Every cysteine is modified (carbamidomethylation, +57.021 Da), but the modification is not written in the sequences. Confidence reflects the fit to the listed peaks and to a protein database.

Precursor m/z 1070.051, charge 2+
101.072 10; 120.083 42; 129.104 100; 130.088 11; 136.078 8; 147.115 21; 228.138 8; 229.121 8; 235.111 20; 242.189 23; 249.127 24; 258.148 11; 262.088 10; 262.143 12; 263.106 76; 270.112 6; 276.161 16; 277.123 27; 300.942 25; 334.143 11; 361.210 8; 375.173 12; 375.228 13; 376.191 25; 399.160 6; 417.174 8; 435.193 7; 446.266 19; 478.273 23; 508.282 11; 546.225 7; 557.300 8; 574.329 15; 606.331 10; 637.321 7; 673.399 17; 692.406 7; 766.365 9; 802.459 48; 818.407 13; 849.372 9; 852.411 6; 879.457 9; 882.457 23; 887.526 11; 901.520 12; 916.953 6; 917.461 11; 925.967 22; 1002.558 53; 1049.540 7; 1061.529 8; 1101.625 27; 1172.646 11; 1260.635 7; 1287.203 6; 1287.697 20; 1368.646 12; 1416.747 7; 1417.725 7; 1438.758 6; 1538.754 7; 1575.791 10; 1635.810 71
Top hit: DFIKPGITSWDIEEFVDK
P(correct): 0.99
PTMs: none
Elemental formula: C100H147N21O31
Cleavages seen: 12 of 17
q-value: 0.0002
Source protein: Methionine aminopeptidase (map, A0AAW9JYD3)
Location: 29-46
Taxon: Carnobacterium maltaromaticum
Precursor neutral mass: 2138.087 Da
Order not fixed by the main ion series: D1-F2, G6-I7, T8-D11
Annotated peaks: 147.115 -> y1+, 262.143 -> y2+, 361.210 -> y3+, 508.282 -> y4+, 637.321 -> y5+, 766.365 -> y6+, 879.457 -> y7+, 1368.646 -> y11+, 1538.754 -> y13+, 1635.810 -> y14+, 818.407 -> y14++, 882.457 -> y15++, 263.106 -> b2+, 376.191 -> b3+, 1260.635 -> b11+, 129.104 -> y1-H2O+, 130.088 -> y1-NH3+, 235.111 -> a2+, 1061.529 -> precursor-NH3++, 375.173 -> internal-TSW, 120.083 -> F immonium

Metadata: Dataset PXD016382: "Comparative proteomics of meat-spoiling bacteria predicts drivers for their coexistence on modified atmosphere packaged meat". Digestion was done with trypsin. Spectra from Q Exactive HF-X, fragmentation method HCD.